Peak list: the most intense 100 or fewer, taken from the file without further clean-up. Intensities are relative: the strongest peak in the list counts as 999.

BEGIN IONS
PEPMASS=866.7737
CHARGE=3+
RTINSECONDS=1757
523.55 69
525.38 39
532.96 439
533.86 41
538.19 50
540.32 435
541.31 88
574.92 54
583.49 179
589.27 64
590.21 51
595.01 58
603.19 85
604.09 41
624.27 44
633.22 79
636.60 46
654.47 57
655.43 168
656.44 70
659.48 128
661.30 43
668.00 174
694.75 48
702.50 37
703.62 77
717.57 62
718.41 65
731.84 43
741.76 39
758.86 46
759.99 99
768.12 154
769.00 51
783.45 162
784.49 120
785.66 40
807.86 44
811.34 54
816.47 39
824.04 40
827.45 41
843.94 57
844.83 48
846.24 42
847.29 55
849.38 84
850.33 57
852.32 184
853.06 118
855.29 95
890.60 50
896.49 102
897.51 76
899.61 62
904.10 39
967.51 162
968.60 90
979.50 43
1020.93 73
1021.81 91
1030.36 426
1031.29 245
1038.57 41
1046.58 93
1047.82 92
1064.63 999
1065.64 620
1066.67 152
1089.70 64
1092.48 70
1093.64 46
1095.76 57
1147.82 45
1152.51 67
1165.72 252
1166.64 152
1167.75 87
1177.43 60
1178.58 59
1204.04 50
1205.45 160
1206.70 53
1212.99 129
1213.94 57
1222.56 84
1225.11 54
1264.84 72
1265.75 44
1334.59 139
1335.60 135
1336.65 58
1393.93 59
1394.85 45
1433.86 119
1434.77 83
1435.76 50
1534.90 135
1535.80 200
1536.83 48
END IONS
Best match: MNYNIRGENIEVTPALKDHVER
Estimated probability: 99%
Elemental formula: C111H180N34O36S
Matched intensity: 62%
Backbone bonds with an ion: 15 of 21
Protein match: Ribosome hibernation promotion factor (yvyD, P28368)
Order not shown by the fragments: M1-Y3, I5-R6, E8-N9, H19-E21
Peak identities: 1064.63 = y(9) | 1065.64 = y(9) isotope | 532.96 = y(9)++ | 540.32 = y(4) | 1030.36 = b(18)++ | 1165.72 = y(10) | 852.32 = b(15)++ | 583.49 = y(10)++ | 668.00 = b(11)++ | 655.43 = y(5) | 783.45 = y(6) | 967.51 = y(8) | 1205.45 = b(10) | 768.12 = b(13)++ | 1166.64 = y(10) isotope | 1334.59 = b(11) | 1534.90 = b(13) | 1335.60 = b(11) isotope | 1212.99 = b(21)++ | 1433.86 = b(12) | 896.49 = y(7) | 1046.58 = y(9)-H2O | 968.60 = y(8) isotope | 541.31 = y(4) isotope | 603.19 = y(16)+++ or b(10)++ | 849.38 = b(7) | 1434.77 = b(12) isotope | 1264.84 = y(11) | 1092.48 = b(9) | 656.44 = y(5) isotope | 717.57 = b(12)++ | 1393.93 = y(12) | 850.33 = b(7) isotope | 1095.76 = y(19)++ | 1093.64 = b(9) isotope | 1394.85 = y(12) isotope | 1265.75 = y(11) isotope | 1038.57 = y(18)++ | 816.47 = b(14)++ | 904.10 = y(16)++

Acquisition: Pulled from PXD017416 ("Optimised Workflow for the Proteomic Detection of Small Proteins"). Species of origin: Bacillus subtilis subsp. subtilis str. 168. Recorded for this sample: strain: 168 trp+; material: cells (intracellular proteins); extract: Arg-C digest; method: LTQ Orbitrap Elite, CID. Note that fragmentation was by CID. MS2 resolution: low (0.5 m/z tolerance).